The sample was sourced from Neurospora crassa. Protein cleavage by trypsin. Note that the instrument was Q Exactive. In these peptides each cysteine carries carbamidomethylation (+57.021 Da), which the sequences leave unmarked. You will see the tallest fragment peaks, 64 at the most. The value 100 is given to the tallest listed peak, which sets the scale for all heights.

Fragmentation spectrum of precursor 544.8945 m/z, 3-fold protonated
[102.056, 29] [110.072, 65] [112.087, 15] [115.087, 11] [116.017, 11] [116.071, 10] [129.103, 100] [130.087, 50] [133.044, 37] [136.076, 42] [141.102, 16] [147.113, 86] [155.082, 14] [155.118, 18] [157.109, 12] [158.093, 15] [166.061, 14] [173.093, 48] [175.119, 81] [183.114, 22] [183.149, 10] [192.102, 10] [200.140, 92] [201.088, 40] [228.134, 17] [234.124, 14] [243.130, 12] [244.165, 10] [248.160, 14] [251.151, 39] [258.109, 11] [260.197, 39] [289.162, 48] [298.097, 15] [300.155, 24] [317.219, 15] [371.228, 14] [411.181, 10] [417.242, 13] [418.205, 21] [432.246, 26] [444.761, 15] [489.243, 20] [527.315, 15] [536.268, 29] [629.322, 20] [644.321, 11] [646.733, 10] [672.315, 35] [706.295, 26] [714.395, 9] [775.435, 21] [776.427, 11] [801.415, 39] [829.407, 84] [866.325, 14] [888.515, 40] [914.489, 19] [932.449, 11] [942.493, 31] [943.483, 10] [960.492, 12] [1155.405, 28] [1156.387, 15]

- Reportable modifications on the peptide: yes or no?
  The answer is no.

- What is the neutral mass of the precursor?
  First m/z − 1.00728, then × 3: 1631.662 Da.

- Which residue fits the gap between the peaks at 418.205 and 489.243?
  The gap is 71.038, which matches alanine (A), residue mass 71.037.

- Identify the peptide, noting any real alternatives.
  - NILHCECCGAENR [secure]

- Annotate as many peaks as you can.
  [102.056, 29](imm. E) [110.072, 65](imm. H) [112.087, 15](imm. R-NH3) [115.087, 11](?) [116.017, 11](?) [116.071, 10](?) [129.103, 100](?) [130.087, 50](?) [133.044, 37](imm. C(cam)) [136.076, 42](?) [141.102, 16](?) [147.113, 86](?) [155.082, 14](?) [155.118, 18](?) [157.109, 12](y1-H2O) [158.093, 15](y1-NH3) [166.061, 14](?) [173.093, 48](?) [175.119, 81](y1) [183.114, 22](?) [183.149, 10](?) [192.102, 10](?) [200.140, 92](a2) [201.088, 40](?) [228.134, 17](b2) [234.124, 14](?) [243.130, 12](?) [244.165, 10](?) [248.160, 14](?) [251.151, 39](?) [258.109, 11](int GAE) [260.197, 39](?) [289.162, 48](y2) [298.097, 15](?) [300.155, 24](?) [317.219, 15](?) [371.228, 14](?) [411.181, 10](int LHC) [417.242, 13](?) [418.205, 21](y3) [432.246, 26](?) [444.761, 15](?) [489.243, 20](y4) [527.315, 15](?) [536.268, 29](?) [629.322, 20](?) [644.321, 11](?) [646.733, 10](y10(2+)) [672.315, 35](?) [706.295, 26](y6) [714.395, 9](?) [775.435, 21](?) [776.427, 11](?) [801.415, 39](?) [829.407, 84](?) [866.325, 14](y7) [888.515, 40](?) [914.489, 19](?) [932.449, 11](?) [942.493, 31](?) [943.483, 10](?) [960.492, 12](?) [1155.405, 28](y9) [1156.387, 15](?)

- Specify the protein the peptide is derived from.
  DNA-directed RNA polymerase subunit (NCU05251, Q7S892), residues 26 to 38.

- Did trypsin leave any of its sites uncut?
  None present.

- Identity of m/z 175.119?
  The peak at m/z 175.119 belongs to y1, i.e. the last residue (R), charge 1+.

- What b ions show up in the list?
  b2.